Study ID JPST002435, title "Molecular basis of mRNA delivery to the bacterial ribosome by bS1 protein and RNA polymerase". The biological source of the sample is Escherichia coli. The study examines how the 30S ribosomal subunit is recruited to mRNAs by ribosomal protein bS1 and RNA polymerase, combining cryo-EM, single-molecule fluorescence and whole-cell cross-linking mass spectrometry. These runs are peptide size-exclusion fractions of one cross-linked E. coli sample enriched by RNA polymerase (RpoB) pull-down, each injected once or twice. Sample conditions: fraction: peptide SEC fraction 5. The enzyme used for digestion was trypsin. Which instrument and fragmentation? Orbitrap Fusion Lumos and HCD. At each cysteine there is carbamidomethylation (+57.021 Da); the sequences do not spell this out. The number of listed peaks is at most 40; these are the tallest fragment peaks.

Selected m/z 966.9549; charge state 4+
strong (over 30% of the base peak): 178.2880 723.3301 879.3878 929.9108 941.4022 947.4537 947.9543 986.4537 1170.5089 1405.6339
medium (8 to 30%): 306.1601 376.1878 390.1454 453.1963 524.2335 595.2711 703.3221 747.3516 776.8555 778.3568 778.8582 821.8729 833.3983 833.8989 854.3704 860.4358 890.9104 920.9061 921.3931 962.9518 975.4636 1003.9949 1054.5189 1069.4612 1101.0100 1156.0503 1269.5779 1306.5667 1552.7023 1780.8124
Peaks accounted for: y_2 = 306.1601, y_3 = 453.1963, y_4 = 524.2335, y_5 = 595.2711, y_6 = 723.3301, y_7 = 854.3704, y_8 = 941.4022, y_9 = 1069.4612, y_10 = 1170.5089, y_11 = 1269.5779, y_15++ = 778.3568, y_16++ = 821.8729, y_17++ = 879.3878, y_18++ = 929.9108, y_19++ = 986.4537, b_4 = 390.1454, b_7 = 747.3516, b_8 = 860.4358, b_9 = 975.4636, b_12 = 1306.5667, b_13 = 1405.6339, b_14 = 1552.7023, b_16 = 1780.8124, y_18-H2O++ = 920.9061, y_18-NH3++ = 921.3931, int(FID) = 376.1878, y_15++ M+1 = 778.8582
ID: SGMNPFLLDSEDVFIDLLTDSGTGAVTQSMQAAM(ox)MR
Confidence: probable
Other possibilities: SGMNPFLLDSEDVFIDLLTDSGTGAVTQSMQAAMM(ox)R [outside chance]
Positional isomers that this scan does not fully resolve.
PTMs: oxidation on M34; Formula: C163H262N42O58S4; Theoretical neutral mass: 3863.7726 Da; Error: +4.6 ppm; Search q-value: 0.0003; From protein: Tryptophanase (tnaA, Q8XB34); Residues: 34-69; Protein's organism: Escherichia coli